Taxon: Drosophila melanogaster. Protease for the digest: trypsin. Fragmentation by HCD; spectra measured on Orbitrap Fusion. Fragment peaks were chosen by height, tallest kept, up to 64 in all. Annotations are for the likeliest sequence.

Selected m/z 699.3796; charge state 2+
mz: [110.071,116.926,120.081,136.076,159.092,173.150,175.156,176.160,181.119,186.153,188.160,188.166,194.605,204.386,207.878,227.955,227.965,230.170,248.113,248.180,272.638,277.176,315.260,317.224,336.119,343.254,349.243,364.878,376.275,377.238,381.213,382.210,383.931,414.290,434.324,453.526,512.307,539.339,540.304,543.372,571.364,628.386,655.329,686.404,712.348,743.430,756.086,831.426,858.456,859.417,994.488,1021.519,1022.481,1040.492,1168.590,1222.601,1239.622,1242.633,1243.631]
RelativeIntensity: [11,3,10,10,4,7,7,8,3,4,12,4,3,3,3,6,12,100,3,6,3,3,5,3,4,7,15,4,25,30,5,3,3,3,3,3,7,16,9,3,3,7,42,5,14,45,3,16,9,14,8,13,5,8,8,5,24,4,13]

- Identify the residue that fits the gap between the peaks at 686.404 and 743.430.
  The spacing of 57.026 matches glycine (G), whose residue mass is 57.021.

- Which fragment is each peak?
  y1 +K[TMT6plex] = 376.275 | y2 +Y = 539.339 | y3 +F = 686.404 | y4 +G = 743.430 | y5 +D = 858.456 | y6 +Y = 1021.519 | b1 +[TMT6plex]-F = 377.238 | b2 +Y = 540.304 | b3 +D = 655.329 | b4 +G = 712.348 | b5 +F = 859.417 | b6 +Y = 1022.481 | a1 = 349.243 | a2 = 512.307 | a5 = 831.426 | a6 = 994.488 | int YDG = 336.119 | immonium F = 120.081 | immonium Y = 136.076 | tag ion = 230.170

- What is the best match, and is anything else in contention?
  [TMT6plex]-FYDGFYK[TMT6plex]
Confidence in the match: near certain
Alternatives: -